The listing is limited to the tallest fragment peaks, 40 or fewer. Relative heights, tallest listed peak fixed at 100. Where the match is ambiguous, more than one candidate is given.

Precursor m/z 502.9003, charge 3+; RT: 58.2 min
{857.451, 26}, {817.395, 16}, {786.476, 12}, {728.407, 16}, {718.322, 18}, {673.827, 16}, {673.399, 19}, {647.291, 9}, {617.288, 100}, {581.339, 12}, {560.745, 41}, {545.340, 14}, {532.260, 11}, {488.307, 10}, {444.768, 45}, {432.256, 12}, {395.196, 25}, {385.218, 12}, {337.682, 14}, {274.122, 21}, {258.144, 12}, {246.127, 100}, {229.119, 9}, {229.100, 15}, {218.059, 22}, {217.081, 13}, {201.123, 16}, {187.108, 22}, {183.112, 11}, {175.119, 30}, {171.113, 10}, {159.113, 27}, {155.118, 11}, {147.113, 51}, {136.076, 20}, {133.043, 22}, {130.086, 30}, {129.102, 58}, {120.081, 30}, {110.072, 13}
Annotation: 175.119 (y1 +R), 337.682 (y5²⁺), 395.196 (y6²⁺ +D), 560.745 (y9²⁺ +DTD), 617.288 (y10²⁺ +L), 673.827 (y11²⁺ +L), 274.122 (b2 +C[+57.0215]L), 133.043 (a1), 246.127 (a2), 385.218 (EVR internal)
Sequence: C[+57.0215]LLDTDDEVRDR (prob. 0.99)
Modifications: carbamidomethylation on C1
Theoretical neutral mass: 1505.6780 Da
Error: +0.7 ppm
Backbone bonds with an ion: 6 of 11
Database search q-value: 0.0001
Taxon: Nematostella vectensis
Observed mass: 1505.679 Da
Order taken from the database: D4-D6, E8-D11

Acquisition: The sample derives from Nematostella vectensis. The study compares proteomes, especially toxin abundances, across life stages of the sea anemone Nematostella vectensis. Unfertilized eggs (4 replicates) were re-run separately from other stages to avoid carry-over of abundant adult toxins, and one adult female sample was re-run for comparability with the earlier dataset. The digesting enzyme was trypsin. Setup: Q Exactive, HCD.